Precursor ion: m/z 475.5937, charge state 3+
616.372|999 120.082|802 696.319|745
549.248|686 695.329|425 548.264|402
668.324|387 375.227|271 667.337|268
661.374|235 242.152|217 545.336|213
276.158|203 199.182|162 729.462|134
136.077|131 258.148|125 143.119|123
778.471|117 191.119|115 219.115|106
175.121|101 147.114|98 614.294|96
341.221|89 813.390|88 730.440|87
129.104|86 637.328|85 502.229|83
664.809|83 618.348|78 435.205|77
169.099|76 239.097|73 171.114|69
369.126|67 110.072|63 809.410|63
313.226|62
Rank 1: RN(deam)YNFIAAVVEK
Conf.: high
Other contenders: RNYN(deam)FIAAVVEK [very low]
Same sequence; the site is what is uncertain.
Mass error: +9.3 ppm | Explained intensity: 66% | Protein: Serine protease HTRA4 (HTRA4, P83105) | Location: 165-176 | Organism: Homo sapiens | Neutral mass: 1423.759 Da | Order not shown by the fragments: R1-Y3, A8-V9
Peak annotations (best match): 616.372 y6, 120.082 Imm-F, 696.319 b5, 549.248 b4, 668.324 a5, 375.227 y3, 242.152 int(AAV), 545.336 y5, 276.158 y2, 729.462 y7, 136.077 Imm-Y, 258.148 y2-18, 143.119 int(AV-28), 147.114 y1, 341.221 int(AAVV), 129.104 y1-18, 435.205 b3, 171.114 int(AV), 809.410 b6

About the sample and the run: Sample origin: Homo sapiens. enzyme=trypsin. Which fragmentation method? HCD.